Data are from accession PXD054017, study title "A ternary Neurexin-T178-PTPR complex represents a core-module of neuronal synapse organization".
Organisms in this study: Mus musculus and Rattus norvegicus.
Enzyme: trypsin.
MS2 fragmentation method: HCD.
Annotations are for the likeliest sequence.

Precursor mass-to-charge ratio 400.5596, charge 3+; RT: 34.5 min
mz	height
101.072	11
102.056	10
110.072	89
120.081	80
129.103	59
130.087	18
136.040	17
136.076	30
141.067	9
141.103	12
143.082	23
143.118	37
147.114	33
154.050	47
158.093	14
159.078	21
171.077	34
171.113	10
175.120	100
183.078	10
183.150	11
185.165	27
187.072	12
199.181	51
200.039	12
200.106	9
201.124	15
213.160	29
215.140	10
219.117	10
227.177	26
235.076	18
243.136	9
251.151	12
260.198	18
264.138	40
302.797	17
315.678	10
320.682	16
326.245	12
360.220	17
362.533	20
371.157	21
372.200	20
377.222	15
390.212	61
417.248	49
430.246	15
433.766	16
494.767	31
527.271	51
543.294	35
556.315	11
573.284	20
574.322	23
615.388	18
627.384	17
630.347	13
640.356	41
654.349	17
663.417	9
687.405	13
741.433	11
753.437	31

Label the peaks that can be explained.
175.120: y1
390.212: y3
527.271: y4
264.138: y4 2+
640.356: y5
320.682: y5 2+
753.437: y6
377.222: y6 2+
433.766: y7 2+
235.076: b2
158.093: y1-NH3
372.200: y3-H2O
171.077: b2-CH4SO
326.245: internal-VLL
101.072: Imm-Q
110.072: Imm-H

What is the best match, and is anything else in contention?
SM(ox)VLLLHSQR
Confidence in the match: 90%
Also possible: SVM(ox)LLLHSQR (10%)

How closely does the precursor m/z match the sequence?
m/z calculated: 400.5570. Resulting error: +6.4 ppm.

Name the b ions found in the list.
b2.

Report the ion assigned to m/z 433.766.
The ion at m/z 433.766 is y7 2+, corresponding to the last 7 residues (LLLHSQR), charge 2+.